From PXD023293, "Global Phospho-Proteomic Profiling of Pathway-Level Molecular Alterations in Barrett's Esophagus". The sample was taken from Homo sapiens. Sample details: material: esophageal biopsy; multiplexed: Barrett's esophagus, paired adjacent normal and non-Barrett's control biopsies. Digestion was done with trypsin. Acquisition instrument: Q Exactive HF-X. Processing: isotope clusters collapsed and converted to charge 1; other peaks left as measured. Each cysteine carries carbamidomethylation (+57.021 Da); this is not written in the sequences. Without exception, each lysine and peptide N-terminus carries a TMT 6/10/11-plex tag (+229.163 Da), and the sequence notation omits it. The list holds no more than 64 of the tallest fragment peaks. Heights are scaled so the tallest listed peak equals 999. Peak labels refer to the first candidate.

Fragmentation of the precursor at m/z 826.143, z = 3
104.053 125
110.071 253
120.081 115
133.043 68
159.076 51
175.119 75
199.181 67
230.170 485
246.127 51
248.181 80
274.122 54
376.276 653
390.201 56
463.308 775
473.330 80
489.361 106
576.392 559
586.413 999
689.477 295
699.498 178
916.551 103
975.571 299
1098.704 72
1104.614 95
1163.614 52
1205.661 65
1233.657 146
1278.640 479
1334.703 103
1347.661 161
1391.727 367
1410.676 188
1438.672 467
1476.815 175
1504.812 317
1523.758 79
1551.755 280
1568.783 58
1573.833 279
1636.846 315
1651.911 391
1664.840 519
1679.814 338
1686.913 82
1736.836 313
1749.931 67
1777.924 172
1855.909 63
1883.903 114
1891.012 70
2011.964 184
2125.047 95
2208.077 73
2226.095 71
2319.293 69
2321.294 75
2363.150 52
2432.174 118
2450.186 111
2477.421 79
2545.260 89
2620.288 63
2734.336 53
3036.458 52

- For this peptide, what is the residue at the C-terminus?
  K (lysine).

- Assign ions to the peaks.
  * 376.276 = y1 +K
* 489.361 = y2 +L
* 586.413 = y3 +P
* 699.498 = y4 +L
* 390.201 = b1 +C
* 975.571 = b4 +IKD
* 1104.614 = b5 +E
* 1233.657 = b6 +E
* 1334.703 = b7 +T
* 1391.727 = b8 +G
* 1504.812 = b9 +L
* 1664.840 = b10 +C
* 1777.924 = b11 +L
* 1891.012 = b12 +L
* 1205.661 = a6
* 1476.815 = a9
* 1636.846 = a10
* 1749.931 = a11
* 133.043 = Imm-C(cam)
* 230.170 = cleaved tag

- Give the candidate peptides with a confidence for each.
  {"CIKDEETGLCLLPLK": 0.99}

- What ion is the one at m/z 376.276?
  Peak m/z 376.276 -> y1: the last residue (K), charge 1+.